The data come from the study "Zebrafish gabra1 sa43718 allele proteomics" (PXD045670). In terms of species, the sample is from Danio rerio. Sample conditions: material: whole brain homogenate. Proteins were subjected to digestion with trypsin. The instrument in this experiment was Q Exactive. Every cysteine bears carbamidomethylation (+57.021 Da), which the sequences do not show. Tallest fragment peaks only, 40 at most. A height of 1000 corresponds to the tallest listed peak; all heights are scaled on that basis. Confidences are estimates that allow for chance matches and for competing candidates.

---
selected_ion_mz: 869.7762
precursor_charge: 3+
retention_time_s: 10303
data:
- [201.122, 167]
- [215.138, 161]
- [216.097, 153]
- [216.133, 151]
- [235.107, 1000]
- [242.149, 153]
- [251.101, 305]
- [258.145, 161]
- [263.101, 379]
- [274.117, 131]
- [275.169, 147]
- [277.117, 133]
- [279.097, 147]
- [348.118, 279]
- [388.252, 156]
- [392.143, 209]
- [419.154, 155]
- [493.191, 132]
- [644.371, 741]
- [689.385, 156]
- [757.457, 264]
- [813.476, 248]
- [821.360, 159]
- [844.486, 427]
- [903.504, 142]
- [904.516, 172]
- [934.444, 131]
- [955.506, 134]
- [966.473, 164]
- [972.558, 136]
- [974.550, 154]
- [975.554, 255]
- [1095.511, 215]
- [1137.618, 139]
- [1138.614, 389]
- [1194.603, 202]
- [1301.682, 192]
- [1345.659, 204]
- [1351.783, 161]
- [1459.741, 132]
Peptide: DFETSQLLSKIEDEQSLGAQLQK (0.99)
Calculated monoisotopic mass: 2606.3075 Da | Precursor mass error: -0.3 ppm | Matched intensity: 57% | Bonds covered: 12 of 22 | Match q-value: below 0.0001 | Residues the ladder does not order: D1-F2, S5-L7, S9-I11, E12-E14, G18-Q20, Q22-K23
Ion assignments: 275.169 (y2); 388.252 (y3); 644.371 (y6); 757.457 (y7); 844.486 (y8); 972.558 (y9); 1345.659 (y12); 263.101 (b2); 392.143 (b3); 493.191 (b4); 821.360 (b7); 934.444 (b8); 258.145 (y2-NH3); 955.506 (y9-NH3); 235.107 (a2); 201.122 (internal LS); 216.097 (internal SQ); 216.133 (internal SK); 242.149 (internal QL); 277.117 (internal FE)